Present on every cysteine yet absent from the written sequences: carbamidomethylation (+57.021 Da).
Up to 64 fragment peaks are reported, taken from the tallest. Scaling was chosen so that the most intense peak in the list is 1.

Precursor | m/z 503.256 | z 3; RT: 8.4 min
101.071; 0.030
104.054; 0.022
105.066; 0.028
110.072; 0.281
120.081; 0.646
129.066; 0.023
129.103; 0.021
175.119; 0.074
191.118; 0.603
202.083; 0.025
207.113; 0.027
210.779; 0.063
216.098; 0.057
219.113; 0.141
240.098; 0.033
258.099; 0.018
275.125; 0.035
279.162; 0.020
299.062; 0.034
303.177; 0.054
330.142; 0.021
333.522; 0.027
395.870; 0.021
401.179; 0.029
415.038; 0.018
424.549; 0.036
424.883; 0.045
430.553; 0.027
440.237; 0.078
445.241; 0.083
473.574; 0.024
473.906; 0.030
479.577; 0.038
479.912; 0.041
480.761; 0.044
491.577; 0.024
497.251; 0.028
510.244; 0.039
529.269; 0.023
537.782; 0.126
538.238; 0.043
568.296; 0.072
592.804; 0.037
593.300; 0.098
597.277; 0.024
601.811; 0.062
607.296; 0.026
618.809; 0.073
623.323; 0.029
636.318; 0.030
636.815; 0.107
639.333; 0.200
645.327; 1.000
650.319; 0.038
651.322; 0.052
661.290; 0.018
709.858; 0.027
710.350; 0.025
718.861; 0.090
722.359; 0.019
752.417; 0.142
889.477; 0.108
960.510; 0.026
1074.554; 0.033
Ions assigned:
175.12,y1 +R
303.18,y2 +Q
440.24,y3 +H
568.30,y4 +Q
639.33,y5 +A
752.42,y6 +L
889.48,y7 +H
445.24,y7^2+
960.51,y8 +A
480.76,y8^2+
1074.55,y9 +N
537.78,y9^2+
601.81,y10^2+ +Q
645.33,y11^2+ +S
430.55,y11^3+
718.86,y12^2+ +F
479.58,y12^3+
219.11,b2 +AF
529.27,y9-NH3^2+
593.30,y10-NH3^2+
636.32,y11-H2O^2+
636.82,y11-NH3^2+
709.86,y12-H2O^2+
710.35,y12-NH3^2+
191.12,a2
497.25,precursor-H2O^3+
216.10,internal SQ
330.14,internal SQN
401.18,internal SQNA
101.07,imm. Q
110.07,imm. H
120.08,imm. F
479.91,y12^3+ 13C
Call: AFSQNAHLAQHQR
Assignment confidence: 99%
Modified residues: none
Share of listed intensity explained: 82%
From protein: Zinc finger protein 583 (ZNF583, Q96ND8)
Position in protein: 276-288
Order not shown by the fragments: none

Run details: This sample is of Homo sapiens origin. The sample: strain: U2OS; material: cells; method: Q Exactive HF; fraction: F5. Digestion was done with trypsin. Fragmentation was done with HCD.